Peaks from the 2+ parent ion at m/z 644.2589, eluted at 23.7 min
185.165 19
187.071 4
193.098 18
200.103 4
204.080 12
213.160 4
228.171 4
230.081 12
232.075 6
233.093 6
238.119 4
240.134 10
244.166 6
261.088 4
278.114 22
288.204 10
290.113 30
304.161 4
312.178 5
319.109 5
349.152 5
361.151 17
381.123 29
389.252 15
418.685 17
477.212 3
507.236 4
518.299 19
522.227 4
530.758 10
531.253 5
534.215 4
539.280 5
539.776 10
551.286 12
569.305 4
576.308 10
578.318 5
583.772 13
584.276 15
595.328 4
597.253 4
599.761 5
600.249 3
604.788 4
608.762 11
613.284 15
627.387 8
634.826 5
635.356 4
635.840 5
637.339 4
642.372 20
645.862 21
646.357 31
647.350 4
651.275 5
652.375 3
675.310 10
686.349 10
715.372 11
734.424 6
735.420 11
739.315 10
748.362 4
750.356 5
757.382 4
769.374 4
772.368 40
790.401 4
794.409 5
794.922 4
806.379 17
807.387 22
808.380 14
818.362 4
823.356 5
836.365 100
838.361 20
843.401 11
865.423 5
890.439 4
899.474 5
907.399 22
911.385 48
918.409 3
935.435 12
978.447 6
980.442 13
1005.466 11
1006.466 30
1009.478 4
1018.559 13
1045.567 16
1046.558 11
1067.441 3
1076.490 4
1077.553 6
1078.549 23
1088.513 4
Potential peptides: {"GYC[Carbamidomethyl]APGM[Oxidation]EC[Carbamidomethyl]VK": 0.90}
PTMs: carbamidomethylation on C3, oxidation on M7 and carbamidomethylation on C9 | Formula: C52H82N14O18S3 | Share of listed intensity explained: 26% | Backbone bonds with an ion: 4 of 10 | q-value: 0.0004 | Species: Homo sapiens | Observed mass: 1286.503 Da
Ions assigned: 836.37 is y7, 772.37 is y7-CH4SO, 381.12 is b3, 907.40 is y8, 193.10 is a2, 418.69 is y7²⁺, 361.15 is y6-H2O²⁺, 843.40 is y8-CH4SO, 675.31 is y6-CH4SO, 739.32 is y6, 818.36 is y7-H2O, 534.22 is y9²⁺, 228.17 is y2-H2O, 1067.44 is y9

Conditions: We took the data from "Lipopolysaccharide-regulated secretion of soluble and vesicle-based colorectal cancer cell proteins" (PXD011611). The sample is from Homo sapiens. Experimental condition: health: colorectal cancer. The peptides result from digestion with trypsin. MS/MS on Q Exactive, fragmentation by HCD.